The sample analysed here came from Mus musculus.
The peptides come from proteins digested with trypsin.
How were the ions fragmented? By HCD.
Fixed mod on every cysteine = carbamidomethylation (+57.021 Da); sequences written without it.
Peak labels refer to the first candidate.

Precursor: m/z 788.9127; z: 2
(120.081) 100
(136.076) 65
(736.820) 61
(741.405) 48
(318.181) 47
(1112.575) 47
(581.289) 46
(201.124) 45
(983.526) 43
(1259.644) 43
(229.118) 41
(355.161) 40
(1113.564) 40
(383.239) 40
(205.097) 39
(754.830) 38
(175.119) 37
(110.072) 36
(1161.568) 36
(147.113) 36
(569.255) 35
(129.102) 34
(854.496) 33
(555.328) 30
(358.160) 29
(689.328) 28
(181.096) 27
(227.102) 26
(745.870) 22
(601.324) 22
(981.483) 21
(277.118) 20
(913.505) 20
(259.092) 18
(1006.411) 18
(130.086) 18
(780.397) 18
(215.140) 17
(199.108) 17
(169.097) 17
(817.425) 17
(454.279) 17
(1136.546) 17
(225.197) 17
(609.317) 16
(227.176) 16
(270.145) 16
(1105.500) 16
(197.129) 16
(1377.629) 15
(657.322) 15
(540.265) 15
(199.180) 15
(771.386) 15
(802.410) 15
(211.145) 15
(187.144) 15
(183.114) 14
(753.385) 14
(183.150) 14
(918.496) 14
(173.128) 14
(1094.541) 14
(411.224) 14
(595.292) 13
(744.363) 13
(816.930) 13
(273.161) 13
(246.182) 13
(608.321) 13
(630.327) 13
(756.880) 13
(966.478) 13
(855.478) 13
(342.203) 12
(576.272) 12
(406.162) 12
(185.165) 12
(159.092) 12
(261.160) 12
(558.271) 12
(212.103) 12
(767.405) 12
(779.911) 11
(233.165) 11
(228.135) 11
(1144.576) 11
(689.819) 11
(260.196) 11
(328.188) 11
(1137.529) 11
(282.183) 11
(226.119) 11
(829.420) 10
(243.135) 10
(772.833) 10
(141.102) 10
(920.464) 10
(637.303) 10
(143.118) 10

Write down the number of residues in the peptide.
13 residues long.

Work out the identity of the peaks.
mz,ion
147.113,y1+
246.182,y2+
383.239,y3+
454.279,y4+
555.328,y5+
741.405,y6+
854.496,y7+
983.526,y8+
1112.575,y9+
1259.644,y10+
630.327,y10++
205.097,b2+
318.181,b3+
129.102,y1-H2O+
130.086,y1-NH3+
657.322,b11-H2O++
779.911,precursor-H2O++
780.397,precursor-NH3++
406.162,FEE internal
110.072,immonium H
120.081,immonium F
159.092,immonium W

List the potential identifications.
1. FGLFEELWTAHVK (0.99)

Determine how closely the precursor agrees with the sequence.
Compared with the calculated m/z (788.9116), the error amounts to +1.4 ppm.

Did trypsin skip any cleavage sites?
Missed sites: 0.

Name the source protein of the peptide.
Threonine--tRNA ligase, mitochondrial (Tars2, Q3UQ84), residues 41 to 53.